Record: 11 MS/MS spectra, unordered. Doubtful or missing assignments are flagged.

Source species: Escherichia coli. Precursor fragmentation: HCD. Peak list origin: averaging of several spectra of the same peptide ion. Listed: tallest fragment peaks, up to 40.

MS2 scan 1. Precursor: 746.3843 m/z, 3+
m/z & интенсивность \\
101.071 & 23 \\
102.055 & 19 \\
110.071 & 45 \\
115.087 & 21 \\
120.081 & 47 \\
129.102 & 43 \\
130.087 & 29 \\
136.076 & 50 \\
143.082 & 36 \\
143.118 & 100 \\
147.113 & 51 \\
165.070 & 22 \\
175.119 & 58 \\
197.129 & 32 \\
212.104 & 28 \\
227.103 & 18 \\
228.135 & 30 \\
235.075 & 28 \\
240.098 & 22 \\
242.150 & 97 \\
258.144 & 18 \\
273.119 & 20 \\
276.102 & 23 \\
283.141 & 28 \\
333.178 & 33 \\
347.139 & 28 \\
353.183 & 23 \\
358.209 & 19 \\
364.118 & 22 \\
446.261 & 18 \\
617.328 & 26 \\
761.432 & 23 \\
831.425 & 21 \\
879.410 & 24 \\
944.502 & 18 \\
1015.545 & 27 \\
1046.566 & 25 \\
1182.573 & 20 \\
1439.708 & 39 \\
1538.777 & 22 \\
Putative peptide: VAAASAGGIVGSLSQSQLGDLGEK, carrying a sodium ion in place of a proton (+21.982 Da) at an undetermined site [0.60]; or other [0.40]
Assigned peaks: imm Q 101.07, imm E 102.06, y1-H2O 129.10, y1-NH3 130.09, a2 143.12, y1 147.11, int(GGI) 228.14, b3 242.15, y2-H2O 258.14, int(SAGG) 273.12, y5-H2O(2+) 283.14, y3 333.18, y4 446.26

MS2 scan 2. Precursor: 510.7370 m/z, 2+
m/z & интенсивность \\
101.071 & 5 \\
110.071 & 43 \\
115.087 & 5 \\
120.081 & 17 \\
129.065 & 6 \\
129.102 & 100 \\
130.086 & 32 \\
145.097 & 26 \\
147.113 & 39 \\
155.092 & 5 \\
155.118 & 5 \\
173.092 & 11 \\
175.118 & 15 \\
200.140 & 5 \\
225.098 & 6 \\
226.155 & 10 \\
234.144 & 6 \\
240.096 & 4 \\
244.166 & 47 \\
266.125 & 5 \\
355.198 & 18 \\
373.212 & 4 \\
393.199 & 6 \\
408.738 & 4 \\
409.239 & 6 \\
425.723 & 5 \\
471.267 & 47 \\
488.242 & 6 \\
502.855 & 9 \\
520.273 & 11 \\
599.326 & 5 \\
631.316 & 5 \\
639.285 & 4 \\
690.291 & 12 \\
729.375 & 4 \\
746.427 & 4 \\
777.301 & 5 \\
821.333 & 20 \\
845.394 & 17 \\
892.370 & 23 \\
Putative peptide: KAMSDDEPK [0.99]
Modified residues: none
Calculated mass: 1019.4594 Da
Share of listed intensity explained: 53%
Order taken from the database: S4-D5
Assigned peaks: y1-H2O 129.10, y1-NH3 130.09, y1 147.11, b2 200.14, y2-H2O 226.16, y2 244.17, y3-H2O 355.20, y3 373.21, y4 488.24, y6 690.29, b7 777.30, y7 821.33, y8 892.37

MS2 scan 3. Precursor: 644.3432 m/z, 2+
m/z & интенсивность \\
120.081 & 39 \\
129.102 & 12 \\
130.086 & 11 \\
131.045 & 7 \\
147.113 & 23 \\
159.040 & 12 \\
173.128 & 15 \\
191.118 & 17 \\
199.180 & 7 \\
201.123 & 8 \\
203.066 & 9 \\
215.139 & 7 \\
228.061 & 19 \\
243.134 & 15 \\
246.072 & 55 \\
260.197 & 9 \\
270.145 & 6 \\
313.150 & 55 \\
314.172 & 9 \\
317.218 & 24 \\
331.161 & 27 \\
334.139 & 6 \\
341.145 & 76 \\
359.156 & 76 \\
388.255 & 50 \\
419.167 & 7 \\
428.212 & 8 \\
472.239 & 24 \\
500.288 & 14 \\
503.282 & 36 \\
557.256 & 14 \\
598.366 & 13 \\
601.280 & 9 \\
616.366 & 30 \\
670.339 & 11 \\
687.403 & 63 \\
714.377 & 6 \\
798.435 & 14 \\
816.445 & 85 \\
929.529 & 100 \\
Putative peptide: [Carbamyl]-DSILEAIDAGIK [0.99]
Modified residues: carbamylation on the N-terminus
Calculated mass: 1286.6718 Da
Share of listed intensity explained: 79%
Order taken from the database: none
Assigned peaks: y1-H2O 129.10, y1-NH3 130.09, a1 131.05, y1 147.11, b1 159.04, int(SI-CO) 173.13, int(SI) 201.12, int(LE-CO) 215.14, b2-H2O 228.06, int(LE) 243.13, b2 246.07, y2 260.20, int(LEA) 314.17, y3 317.22, a3 331.16, b3-H2O 341.15, b3 359.16, y4 388.26, b4 472.24, y5 503.28, b5 601.28, y6 616.37, y7 687.40, y8-H2O 798.44, y8 816.45, y9 929.53

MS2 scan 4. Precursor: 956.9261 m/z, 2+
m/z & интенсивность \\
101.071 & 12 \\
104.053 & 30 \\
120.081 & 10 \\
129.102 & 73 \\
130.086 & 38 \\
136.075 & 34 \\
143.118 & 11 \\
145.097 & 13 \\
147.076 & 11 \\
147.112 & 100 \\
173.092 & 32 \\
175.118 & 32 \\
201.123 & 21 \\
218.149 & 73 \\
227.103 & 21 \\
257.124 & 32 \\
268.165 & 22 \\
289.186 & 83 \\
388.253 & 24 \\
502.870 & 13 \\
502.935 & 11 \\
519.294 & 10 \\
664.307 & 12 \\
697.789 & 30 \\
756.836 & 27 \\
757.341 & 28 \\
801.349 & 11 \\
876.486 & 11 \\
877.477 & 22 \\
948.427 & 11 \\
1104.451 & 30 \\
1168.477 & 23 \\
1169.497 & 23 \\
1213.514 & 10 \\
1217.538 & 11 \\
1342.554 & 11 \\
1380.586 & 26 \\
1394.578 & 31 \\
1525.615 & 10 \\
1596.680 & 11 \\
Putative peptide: ATIDGLENMNS[Sulfo]PAMVAAK [0.99]
Modified residues: sulfation on S11
Calculated mass: 1911.8376 Da
Share of listed intensity explained: 59%
Order taken from the database: A1-T2, I3-D4, G5-L6, N8-A13
Assigned peaks: imm M 104.05, y1-H2O 129.10, y1-NH3 130.09, a2 145.10, y1 147.11, b2 173.09, y2-NH3 201.12, y2 218.15, b3-H2O 268.17, y3 289.19, y4 388.25, y5 519.29, y14(2+) 756.84, y14(2+) M+1 757.34, p-NH3(2+) 948.43, y11 1213.51, y12 1342.55, b14 1525.62

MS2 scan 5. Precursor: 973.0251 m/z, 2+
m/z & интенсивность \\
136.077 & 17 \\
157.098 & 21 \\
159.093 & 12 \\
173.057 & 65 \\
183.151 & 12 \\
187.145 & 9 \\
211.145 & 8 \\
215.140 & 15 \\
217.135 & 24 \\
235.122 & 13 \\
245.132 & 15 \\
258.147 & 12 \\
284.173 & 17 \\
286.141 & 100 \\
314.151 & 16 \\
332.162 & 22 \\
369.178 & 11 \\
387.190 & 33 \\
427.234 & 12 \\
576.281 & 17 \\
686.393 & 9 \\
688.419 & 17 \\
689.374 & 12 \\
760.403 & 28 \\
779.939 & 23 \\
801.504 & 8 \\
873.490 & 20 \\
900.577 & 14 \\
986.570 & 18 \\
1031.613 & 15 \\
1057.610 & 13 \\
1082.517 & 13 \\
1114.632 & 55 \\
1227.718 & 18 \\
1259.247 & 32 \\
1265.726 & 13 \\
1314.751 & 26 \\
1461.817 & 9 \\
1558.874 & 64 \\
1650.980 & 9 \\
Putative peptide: [Carbamyl]-EITPFSLGALIALYEHK [0.99]
Modified residues: carbamylation on the N-terminus
Calculated mass: 1944.0357 Da
Share of listed intensity explained: 74%
Order taken from the database: A12-L13, Y14-E15, H16-K17
Assigned peaks: imm Y 136.08, b1 173.06, int(IT-CO) 187.15, int(IT) 215.14, int(PF-CO) 217.14, int(PF) 245.13, a2 258.15, y2 284.17, b2 286.14, int(PFS-H2O) 314.15, int(PFS) 332.16, b3-H2O 369.18, b3 387.19, y4 576.28, y6 760.40, y14(2+) 779.94, y7 873.49, y8 986.57, y9 1057.61, y10 1114.63, y11 1227.72, y12 1314.75, y13 1461.82, y14 1558.87

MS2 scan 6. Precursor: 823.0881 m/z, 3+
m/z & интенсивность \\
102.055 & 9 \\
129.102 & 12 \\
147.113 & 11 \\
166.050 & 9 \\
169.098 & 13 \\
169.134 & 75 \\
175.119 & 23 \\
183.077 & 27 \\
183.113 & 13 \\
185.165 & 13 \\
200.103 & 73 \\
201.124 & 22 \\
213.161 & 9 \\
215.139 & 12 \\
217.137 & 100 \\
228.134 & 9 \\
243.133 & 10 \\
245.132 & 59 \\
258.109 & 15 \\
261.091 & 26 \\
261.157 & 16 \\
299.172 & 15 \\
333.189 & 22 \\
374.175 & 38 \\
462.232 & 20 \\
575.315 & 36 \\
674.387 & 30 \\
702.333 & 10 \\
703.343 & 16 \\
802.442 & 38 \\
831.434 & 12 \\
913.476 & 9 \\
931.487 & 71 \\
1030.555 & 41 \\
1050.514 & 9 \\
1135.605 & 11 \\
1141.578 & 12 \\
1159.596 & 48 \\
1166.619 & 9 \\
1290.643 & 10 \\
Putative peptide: YKTGLEAERLM[Oxidation]EVEQVLESAR [0.90]
Modified residues: oxidation on M11
Calculated mass: 2466.2424 Da
Share of listed intensity explained: 36%
Order taken from the database: Y1-M11, S19-A20
Assigned peaks: imm E 102.06, y1 175.12, y3 333.19, y4 462.23, y5 575.32, y6 674.39, y7 802.44, y8-H2O 913.48, y8 931.49, y9 1030.56, y10-H2O 1141.58, y10 1159.60, b11-H2O 1290.64

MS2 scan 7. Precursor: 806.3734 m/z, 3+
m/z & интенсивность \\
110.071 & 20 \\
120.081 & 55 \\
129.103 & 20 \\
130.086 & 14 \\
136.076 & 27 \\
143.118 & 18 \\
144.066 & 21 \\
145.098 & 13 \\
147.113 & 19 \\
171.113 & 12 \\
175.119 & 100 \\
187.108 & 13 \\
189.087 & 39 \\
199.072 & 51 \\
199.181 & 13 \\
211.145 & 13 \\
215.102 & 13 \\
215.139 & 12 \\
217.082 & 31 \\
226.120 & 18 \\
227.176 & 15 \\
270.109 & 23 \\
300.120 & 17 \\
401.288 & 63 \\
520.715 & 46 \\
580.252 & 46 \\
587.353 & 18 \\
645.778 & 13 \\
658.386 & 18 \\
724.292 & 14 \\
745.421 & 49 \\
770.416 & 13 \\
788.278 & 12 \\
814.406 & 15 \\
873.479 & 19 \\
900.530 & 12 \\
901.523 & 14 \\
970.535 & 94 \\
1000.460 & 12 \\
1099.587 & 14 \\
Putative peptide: DTASGIETLNFMEPQSAADLIR plus a potassium ion in place of a proton (+37.956 Da), site not determined [0.90]
Assigned peaks: imm F 120.08, int(GI-CO) 143.12, int(GI) 171.11, y1 175.12, a2 189.09, b2-H2O 199.07, int(LI-CO) 199.18, int(TL) 215.14, b2 217.08, int(PQ) 226.12, int(LI) 227.18, b3-H2O 270.11, y3 401.29, y5 587.35, y6 658.39, y7 745.42, y8 873.48, y9 970.54

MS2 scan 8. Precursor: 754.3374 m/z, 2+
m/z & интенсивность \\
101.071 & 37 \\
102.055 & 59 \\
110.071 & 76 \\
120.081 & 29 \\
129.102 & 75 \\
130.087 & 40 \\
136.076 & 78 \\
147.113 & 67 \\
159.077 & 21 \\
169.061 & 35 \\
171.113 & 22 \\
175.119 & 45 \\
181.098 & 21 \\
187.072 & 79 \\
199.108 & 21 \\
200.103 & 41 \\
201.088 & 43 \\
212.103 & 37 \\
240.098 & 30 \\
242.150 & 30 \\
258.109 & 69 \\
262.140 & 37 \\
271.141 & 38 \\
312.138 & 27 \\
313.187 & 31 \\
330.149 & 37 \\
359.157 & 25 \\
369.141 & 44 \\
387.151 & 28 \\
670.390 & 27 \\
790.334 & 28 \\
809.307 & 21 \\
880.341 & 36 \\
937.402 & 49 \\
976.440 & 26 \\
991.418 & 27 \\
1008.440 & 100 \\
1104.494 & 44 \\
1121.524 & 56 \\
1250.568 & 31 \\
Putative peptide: EGAELAFTYQNDK with a sodium ion in place of a proton (+21.982 Da); the site is not settled [0.99]
Assigned peaks: imm Q 101.07, a1 102.06, imm F 120.08, y1-H2O 129.10, y1-NH3 130.09, imm Y 136.08, y1 147.11, a2 159.08, b2-H2O 169.06, b2 187.07, int(AE) 201.09, b3-H2O 240.10, b3 258.11, a4 359.16, b4-H2O 369.14, b4 387.15, y6 790.33, y7 937.40, y8-NH3 991.42, y8 1008.44, y9-NH3 1104.49, y9 1121.52, y10 1250.57

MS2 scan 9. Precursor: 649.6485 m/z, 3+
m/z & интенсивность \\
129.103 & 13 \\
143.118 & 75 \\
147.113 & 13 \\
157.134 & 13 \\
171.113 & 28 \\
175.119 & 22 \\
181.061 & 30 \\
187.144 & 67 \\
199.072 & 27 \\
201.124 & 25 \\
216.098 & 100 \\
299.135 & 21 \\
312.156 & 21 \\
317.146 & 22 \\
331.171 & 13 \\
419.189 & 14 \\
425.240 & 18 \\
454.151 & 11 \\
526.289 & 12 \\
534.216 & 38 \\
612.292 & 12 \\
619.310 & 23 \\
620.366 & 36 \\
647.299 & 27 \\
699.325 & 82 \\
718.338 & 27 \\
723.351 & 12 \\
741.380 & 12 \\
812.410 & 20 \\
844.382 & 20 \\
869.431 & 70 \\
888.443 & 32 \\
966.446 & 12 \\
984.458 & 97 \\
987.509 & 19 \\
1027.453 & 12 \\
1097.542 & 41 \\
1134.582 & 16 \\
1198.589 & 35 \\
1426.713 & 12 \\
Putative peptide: SQTIDLTLDGLSC[Carbamidomethyl]GHCVK [0.60]; or other [0.40]
Assigned peaks: y1-H2O 129.10, y1 147.11, b2-NH3 199.07, b2 216.10, b3-H2O 299.14, b3 317.15, b7-H2O 741.38, b9 987.51, b10-NH3 1027.45

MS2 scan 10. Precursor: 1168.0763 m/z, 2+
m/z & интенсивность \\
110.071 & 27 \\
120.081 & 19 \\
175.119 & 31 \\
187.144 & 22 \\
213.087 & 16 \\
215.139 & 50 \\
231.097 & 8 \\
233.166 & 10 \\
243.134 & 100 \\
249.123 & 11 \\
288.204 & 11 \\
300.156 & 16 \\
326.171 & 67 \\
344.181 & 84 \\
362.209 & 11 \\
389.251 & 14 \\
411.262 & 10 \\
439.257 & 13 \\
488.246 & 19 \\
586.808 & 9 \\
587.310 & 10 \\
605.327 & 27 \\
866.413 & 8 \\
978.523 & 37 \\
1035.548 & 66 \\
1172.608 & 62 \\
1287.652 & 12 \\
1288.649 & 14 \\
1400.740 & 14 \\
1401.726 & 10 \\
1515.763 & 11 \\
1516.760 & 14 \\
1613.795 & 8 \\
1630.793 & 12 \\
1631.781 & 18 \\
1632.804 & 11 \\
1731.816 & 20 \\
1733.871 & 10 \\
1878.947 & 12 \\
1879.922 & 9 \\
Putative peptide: IETLF[Deamidated]TNDLDHGPYISETLR [0.99]
Modified residues: deamidation on F5
Calculated mass: 2334.1380 Da
Share of listed intensity explained: 78%
Order taken from the database: I1-E2, L4-F5, T6-N7, P13-E17
Assigned peaks: imm H 110.07, imm F 120.08, y1 175.12, int(ET-H2O) 213.09, a2 215.14, int(ET) 231.10, b2 243.13, y2 288.20, b3-H2O 326.17, b3 344.18, y3 389.25, b4-H2O 439.26, y10(2+) 586.81, b5-H2O 587.31, b5 605.33, y8 978.52, y9 1035.55, y10 1172.61, y11 1287.65, y11 M+1 1288.65, y12 1400.74, y12 M+1 1401.73, y13 1515.76, y13 M+1 1516.76

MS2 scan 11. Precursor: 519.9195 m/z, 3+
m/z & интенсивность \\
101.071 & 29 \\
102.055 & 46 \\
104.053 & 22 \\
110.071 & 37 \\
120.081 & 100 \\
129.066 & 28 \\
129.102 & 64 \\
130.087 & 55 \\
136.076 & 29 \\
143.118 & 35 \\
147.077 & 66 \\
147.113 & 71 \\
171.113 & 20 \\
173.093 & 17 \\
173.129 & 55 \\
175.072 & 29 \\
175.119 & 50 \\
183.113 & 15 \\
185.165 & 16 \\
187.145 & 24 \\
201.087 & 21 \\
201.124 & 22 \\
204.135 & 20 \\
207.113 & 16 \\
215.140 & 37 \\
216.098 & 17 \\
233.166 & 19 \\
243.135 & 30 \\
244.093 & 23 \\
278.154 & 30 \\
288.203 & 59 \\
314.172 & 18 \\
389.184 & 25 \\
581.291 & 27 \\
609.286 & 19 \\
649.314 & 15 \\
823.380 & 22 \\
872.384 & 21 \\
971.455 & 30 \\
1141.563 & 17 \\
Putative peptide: SSLEAVVDTLDQMK + a sodium ion in place of a proton (+21.982 Da) (site open) [0.99]
Assigned peaks: imm Q 101.07, imm E 102.06, imm M 104.05, y1-H2O 129.10, y1-NH3 130.09, a2 147.08, y1 147.11, b2 175.07, y2 278.15, int(LEA) 314.17, y3-NH3 389.18, b8 823.38, y7 872.38, y8 971.46, y10 1141.56